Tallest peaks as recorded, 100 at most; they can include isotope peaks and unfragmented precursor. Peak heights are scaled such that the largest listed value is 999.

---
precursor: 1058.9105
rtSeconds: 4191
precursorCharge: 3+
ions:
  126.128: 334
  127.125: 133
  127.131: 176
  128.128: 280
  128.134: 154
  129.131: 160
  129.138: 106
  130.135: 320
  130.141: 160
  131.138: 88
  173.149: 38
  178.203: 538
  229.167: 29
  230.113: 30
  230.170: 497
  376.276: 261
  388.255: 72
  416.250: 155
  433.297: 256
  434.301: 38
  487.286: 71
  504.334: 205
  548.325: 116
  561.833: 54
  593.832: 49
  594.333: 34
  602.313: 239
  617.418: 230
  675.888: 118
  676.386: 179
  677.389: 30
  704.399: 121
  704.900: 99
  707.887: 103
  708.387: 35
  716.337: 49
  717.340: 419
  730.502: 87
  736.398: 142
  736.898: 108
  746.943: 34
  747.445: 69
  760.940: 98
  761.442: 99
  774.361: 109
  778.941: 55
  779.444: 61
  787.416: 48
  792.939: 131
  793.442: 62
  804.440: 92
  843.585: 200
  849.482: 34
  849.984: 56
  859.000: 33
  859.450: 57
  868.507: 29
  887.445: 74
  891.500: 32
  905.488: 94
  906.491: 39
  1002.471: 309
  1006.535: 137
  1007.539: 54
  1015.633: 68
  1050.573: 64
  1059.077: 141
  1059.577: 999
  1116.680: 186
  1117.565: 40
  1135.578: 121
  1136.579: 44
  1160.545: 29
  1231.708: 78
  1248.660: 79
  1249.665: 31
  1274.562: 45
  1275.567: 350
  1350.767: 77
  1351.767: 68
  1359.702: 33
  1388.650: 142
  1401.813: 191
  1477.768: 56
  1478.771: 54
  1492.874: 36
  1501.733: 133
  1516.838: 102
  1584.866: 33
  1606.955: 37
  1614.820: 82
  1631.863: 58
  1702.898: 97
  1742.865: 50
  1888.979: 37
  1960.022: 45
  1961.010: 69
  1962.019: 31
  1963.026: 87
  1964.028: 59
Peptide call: [TMT6plex]-RVQQM[Oxidation]IGQIDGLITQLETTQQDGK[TMT6plex] (firm)
Formula: C129[13C]8H234N36[15N]2O45S
Theoretical neutral mass: 3173.7120 Da
Precursor error: -0.7 ppm
Intensity explained: 43%
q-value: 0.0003
Protein: Mitochondrial proton/calcium exchanger protein (Letm1, Q9Z2I0)
Location: 610-633
Protein's organism: Mus musculus
Interpreted peaks:
* 376.276 = y1
* 433.297 = y2
* 548.325 = y3
* 676.386 = y4
* 804.440 = y5
* 905.488 = y6
* 1006.535 = y7
* 1135.578 = y8
* 1248.660 = y9
* 1477.768 = y11
* 593.832 = b8++
* 707.887 = b10++
* 736.398 = b11++
* 1584.866 = b12
* 792.939 = b12++
* 849.482 = b13++
* 787.416 = y5-NH3
* 1117.565 = y8-H2O
* 1359.702 = y10-NH3
* 1350.767 = b10-CH4SO
* 891.500 = b14-NH3++
* 230.170 = intact tag
* 126.128 = reporter
* 127.125 = reporter
* 127.131 = reporter
* 128.128 = reporter
* 128.134 = reporter
* 129.131 = reporter
* 129.138 = reporter
* 130.135 = reporter
* 130.141 = reporter
* 131.138 = reporter
* 434.301 = y2 isotope
* 594.333 = b8++ isotope
* 677.389 = y4 isotope
* 708.387 = b10++ isotope
* 736.898 = b11++ isotope
* 793.442 = b12++ isotope
* 849.984 = b13++ isotope
* 906.491 = y6 isotope
* 1007.539 = y7 isotope
* 1136.579 = y8 isotope
* 1249.665 = y9 isotope
* 1351.767 = b10-CH4SO isotope
* 1478.771 = y11 isotope

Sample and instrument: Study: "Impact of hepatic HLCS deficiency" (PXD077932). Biological source: Mus musculus. The sample: run type: fraction series; material: liver; genotype: Hlcs floxed; time: 24 h fasted; tmt mix: eGFP-injected control and iCre-injected Hlcs liver knockout; fraction: 3. Protein digestion was performed with trypsin. Note that the data were acquired on Orbitrap Fusion Lumos with HCD fragmentation.